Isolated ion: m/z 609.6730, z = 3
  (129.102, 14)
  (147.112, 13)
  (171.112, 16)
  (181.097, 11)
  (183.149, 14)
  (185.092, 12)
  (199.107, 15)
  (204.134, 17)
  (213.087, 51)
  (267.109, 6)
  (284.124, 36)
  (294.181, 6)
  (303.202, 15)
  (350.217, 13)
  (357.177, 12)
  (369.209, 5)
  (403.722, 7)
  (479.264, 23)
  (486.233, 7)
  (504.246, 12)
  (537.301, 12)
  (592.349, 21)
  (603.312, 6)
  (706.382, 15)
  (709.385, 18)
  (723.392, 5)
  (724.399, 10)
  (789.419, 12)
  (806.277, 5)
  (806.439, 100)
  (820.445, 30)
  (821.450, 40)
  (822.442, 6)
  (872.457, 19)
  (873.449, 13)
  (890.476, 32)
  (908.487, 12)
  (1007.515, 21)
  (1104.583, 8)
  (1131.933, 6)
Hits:
1. IVHELNTTIPTASFVGK	99%
Formula: C83H135N21O25
Error: +1.8 ppm
Intensity explained: 59%
Bonds covered: 11 of 16
Protein match: Protein MIX23 (MIX23, B5FX56)
Position in protein: 30-46
Taxon: Taeniopygia guttata
Precursor neutral mass: 1825.997 Da
Annotation:
129.10: y1-H2O
147.11: y1
171.11: int. PT-CO
181.10: int. PT-H2O
199.11: int. PT
204.13: y2
267.11: int. HE
303.20: y3
350.22: b3
357.18: int. ELN
403.72: y8^2
479.26: b4
504.25: int. PTASF
537.30: y5
592.35: b5
603.31: int. PTASFV
706.38: b6
709.39: y7
789.42: b7-H2O
806.44: y8
890.48: b8-H2O
908.49: b8
1104.58: y11-NH3

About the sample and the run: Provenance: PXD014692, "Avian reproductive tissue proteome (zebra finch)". In terms of species, the sample is from Taeniopygia guttata. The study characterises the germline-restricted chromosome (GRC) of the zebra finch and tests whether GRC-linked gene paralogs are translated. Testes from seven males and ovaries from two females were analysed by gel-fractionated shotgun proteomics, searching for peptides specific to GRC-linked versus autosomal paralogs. Experimental condition: run type: fraction series; extract: RIPA buffer protein extract, SDS-PAGE in-gel tryptic digest. Proteolysis was carried out with trypsin. These are HCD spectra acquired on Q Exactive.